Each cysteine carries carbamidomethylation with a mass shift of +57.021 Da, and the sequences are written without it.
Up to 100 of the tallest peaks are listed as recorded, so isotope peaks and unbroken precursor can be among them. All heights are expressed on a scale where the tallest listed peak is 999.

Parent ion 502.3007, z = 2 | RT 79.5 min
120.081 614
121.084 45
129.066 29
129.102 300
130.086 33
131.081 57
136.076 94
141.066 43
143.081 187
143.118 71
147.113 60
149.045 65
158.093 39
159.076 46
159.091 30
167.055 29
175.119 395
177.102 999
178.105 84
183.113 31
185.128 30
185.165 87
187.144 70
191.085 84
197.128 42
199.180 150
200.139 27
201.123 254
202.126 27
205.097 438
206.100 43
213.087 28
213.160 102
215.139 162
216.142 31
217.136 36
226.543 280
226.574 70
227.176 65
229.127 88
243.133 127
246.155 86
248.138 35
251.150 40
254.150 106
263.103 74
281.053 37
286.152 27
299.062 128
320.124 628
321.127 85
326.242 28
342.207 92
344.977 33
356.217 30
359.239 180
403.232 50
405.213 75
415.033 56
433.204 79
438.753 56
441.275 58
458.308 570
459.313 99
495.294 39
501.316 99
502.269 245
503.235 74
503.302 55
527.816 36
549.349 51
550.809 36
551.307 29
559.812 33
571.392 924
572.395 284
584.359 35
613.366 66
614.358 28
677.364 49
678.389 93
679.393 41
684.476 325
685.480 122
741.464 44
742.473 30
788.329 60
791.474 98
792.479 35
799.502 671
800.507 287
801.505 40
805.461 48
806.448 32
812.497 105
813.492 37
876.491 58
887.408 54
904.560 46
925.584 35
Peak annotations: 175.119 [y1] | 246.155 [y2] | 359.239 [y3] | 458.308 [y4] | 571.392 [y5] | 684.476 [y6] | 799.502 [y7] | 205.097 [b2] | 320.124 [b3] | 433.204 [b4] | 158.093 [y1-NH3] | 229.127 [y2-NH3] | 177.102 [a2] | 405.213 [a4] | 185.128 [internal-IA] | 185.165 [internal-IV-CO] | 199.180 [internal-II-CO] | 213.160 [internal-IV] | 227.176 [internal-II] | 263.103 [internal-FD] | 326.242 [internal-IIV] | 120.081 [Imm-F] | 121.084 [Imm-F 13C] | 178.105 [a2 13C] | 206.100 [b2 13C] | 321.127 [b3 13C] | 459.313 [y4 13C] | 572.395 [y5 13C] | 685.480 [y6 13C] | 800.507 [y7 13C] | 801.505 [y7 13C2]
Best candidate: GFDIIVIAR
Match confidence: 99%
Alternative assignments: n/a
Mods: none
Monoisotopic mass: 1002.5862 Da
Precursor mass error: +0.6 ppm
Cleavages seen: 7 of 8
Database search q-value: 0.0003

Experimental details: Taxon: Fervidobacterium pennivorans DSM 9078. Recorded for this sample: strain: DSM 9078; genome: CP003260. Enzymatic digestion was performed using trypsin. Spectra were acquired on Orbitrap Exploris 480.